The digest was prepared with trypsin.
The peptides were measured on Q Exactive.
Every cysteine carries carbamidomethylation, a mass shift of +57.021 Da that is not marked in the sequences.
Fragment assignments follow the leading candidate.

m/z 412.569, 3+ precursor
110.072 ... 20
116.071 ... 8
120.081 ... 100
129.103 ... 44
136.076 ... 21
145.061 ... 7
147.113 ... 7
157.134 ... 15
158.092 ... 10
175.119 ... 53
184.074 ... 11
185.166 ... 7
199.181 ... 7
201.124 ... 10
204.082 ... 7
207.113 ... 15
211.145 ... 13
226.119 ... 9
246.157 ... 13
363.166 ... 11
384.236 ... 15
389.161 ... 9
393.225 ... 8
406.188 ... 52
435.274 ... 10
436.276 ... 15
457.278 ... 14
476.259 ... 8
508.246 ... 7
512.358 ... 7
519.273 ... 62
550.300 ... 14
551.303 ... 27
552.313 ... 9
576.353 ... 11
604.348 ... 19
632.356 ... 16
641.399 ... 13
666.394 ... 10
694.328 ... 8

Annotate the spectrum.
* 120.08 = immonium F
* 519.27 = y4
* 175.12 = y1
* 406.19 = y3
* 604.35 = b6
* 632.36 = y5
* 457.28 = b5
* 246.16 = y2
* 363.17 = int SGAF
* 576.35 = a6
* 158.09 = y1-NH3
* 201.12 = int LS
* 389.16 = y3-NH3
* 145.06 = int SG

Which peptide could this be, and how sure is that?
#1 KLSGAFLLCAR (firm)